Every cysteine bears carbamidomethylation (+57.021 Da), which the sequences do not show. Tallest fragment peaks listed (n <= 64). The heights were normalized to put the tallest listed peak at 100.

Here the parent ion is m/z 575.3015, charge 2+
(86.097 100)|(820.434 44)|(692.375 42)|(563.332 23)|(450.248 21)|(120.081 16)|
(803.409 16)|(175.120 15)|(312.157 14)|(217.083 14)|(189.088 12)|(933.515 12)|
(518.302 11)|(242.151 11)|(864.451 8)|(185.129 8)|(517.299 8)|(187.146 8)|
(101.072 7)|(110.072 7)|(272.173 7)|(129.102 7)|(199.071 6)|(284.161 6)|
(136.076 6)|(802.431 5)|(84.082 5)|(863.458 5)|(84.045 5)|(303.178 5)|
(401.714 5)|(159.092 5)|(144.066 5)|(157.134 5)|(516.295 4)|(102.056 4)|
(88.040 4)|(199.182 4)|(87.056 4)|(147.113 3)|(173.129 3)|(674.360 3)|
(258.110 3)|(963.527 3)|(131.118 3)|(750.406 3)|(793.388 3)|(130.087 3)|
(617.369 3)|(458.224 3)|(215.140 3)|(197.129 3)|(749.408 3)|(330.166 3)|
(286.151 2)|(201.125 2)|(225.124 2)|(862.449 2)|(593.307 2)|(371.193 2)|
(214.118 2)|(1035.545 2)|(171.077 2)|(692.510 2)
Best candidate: DTLQEIFQR - 99%
Modifications: none
Elemental formula: C50H80N14O17
Theoretical neutral mass: 1148.5826 Da
Mass error: +5.1 ppm
Explained intensity: 74%
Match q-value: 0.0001
Protein: Josephin-1 (JOSD1, Q15040)
Residues: 54-62
Taxon: Homo sapiens
Stretches of unproven order: D1-T2
Interpreted peaks: immonium E-H2O = 84.045 | immonium L/I = 86.097 | a1 = 88.040 | immonium Q = 101.072 | immonium E = 102.056 | immonium F = 120.081 | y1 = 175.120 | int(TL-CO) = 187.146 | a2 = 189.088 | int(TL-H2O) = 197.129 | b2-H2O = 199.071 | int(TL) = 215.140 | b2 = 217.083 | int(LQ) = 242.151 | int(QE) = 258.110 | y2-NH3 = 286.151 | y2 = 303.178 | b3-H2O = 312.157 | b3 = 330.166 | int(LQE) = 371.193 | y6-H2O 2+ = 401.714 | y3 = 450.248 | b4 = 458.224 | y4 = 563.332 | y5-H2O = 674.360 | y5 = 692.375 | y6-H2O = 802.431 | y6-NH3 = 803.409 | y6 = 820.434 | y7 = 933.515

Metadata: This sample is of Homo sapiens origin. Conditions of this sample: strain: HEK293T; material: cells; genotype: overexpression of Flag-tagged human RIPK1; treatment: anti-Flag pull-down of Flag-RIPK1; extract: anti-Flag immunoprecipitate, in-gel tryptic digest. Proteins were proteolysed with trypsin. Note that the data were acquired on Orbitrap Fusion with HCD fragmentation.